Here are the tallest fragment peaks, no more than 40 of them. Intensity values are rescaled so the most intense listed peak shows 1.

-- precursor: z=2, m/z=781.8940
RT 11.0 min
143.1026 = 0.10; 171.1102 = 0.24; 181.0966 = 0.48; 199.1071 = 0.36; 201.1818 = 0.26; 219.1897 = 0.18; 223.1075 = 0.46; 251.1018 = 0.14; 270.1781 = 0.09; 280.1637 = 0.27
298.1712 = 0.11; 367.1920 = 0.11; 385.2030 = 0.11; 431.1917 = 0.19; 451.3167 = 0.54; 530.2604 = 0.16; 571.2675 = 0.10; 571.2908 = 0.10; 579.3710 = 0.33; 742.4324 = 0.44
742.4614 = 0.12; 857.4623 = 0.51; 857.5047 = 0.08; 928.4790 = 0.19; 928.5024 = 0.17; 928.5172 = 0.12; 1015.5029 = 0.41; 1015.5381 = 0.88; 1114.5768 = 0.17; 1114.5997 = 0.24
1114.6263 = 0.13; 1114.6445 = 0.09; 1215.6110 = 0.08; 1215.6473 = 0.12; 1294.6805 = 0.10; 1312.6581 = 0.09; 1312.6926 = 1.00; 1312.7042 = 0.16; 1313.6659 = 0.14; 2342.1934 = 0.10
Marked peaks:
y1 451.3167
y2 579.3710
y3 742.4324
y4 857.4623
y5 928.5024
y6 1015.5381
y7 1114.5997
y8 1215.6473
y9 1312.7042
b2 251.1018
y9-H2O 1294.6805
b4-H2O 431.1917
b5-H2O 530.2604
a2 223.1075
int PT-CO 171.1102
int PT-H2O 181.0966
int PT 199.1071
int PTVSAD 571.2675
Proposed peptide: SYPTVSADYQK[+304.2054] (near certain)
PTMs: an iTRAQ 8-plex tag on K11
Intensity explained: 58%
Bonds covered: 9 of 10
Order taken from the database: S1-Y2

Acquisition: The sample was prepared from Arachis hypogaea. The protein sample was treated with trypsin for digestion. Instrument | TripleTOF 5600.